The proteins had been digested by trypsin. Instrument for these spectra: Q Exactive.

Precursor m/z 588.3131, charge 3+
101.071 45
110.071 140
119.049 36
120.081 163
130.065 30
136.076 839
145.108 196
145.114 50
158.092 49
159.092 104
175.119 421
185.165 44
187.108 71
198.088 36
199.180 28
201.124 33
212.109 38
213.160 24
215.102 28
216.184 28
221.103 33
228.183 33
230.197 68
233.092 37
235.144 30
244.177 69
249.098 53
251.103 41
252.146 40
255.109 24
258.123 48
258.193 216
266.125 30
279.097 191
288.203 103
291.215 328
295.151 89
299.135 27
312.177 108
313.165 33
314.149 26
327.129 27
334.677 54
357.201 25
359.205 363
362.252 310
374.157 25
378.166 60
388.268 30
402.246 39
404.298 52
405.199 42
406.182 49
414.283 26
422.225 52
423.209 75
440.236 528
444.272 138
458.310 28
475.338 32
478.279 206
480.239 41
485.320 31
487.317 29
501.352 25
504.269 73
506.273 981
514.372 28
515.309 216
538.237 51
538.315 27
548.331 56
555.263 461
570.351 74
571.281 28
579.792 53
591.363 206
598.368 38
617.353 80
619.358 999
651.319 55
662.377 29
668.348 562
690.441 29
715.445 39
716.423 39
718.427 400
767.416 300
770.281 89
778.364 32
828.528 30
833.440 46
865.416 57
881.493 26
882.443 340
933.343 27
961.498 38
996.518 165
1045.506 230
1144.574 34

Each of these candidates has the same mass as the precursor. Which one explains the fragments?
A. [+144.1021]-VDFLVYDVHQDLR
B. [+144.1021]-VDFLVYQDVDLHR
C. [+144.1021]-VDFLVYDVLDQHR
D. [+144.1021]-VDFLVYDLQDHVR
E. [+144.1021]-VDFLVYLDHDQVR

Choice C ([+144.1021]-VDFLVYDVLDQHR). Count of matched b and y ions: 15 for A, 11 for B, 17 for C, 12 for D and 11 for E.

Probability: 0.99
Annotated peaks:
175.12 y1
312.18 y2
440.24 y3
555.26 y4
668.35 y5
334.68 y5++
767.42 y6
882.44 y7
1045.51 y8
1144.57 y9
244.18 b1
359.21 b2
506.27 b3
619.36 b4
718.43 b5
881.49 b6
996.52 b7
158.09 y1-NH3
295.15 y2-NH3
422.23 y3-H2O
423.21 y3-NH3
212.11 y3-NH3++
538.24 y4-NH3
651.32 y5-NH3
865.42 y7-NH3
216.18 a1
478.28 a3
591.36 a4
185.17 internal LV-CO
187.11 internal DV-CO
213.16 internal LV
215.10 internal DV
251.10 internal YD-CO
266.13 internal QH
279.10 internal YD
378.17 internal VYD
101.07 imm Q
110.07 imm H
120.08 imm F
136.08 imm Y
145.11 whole tag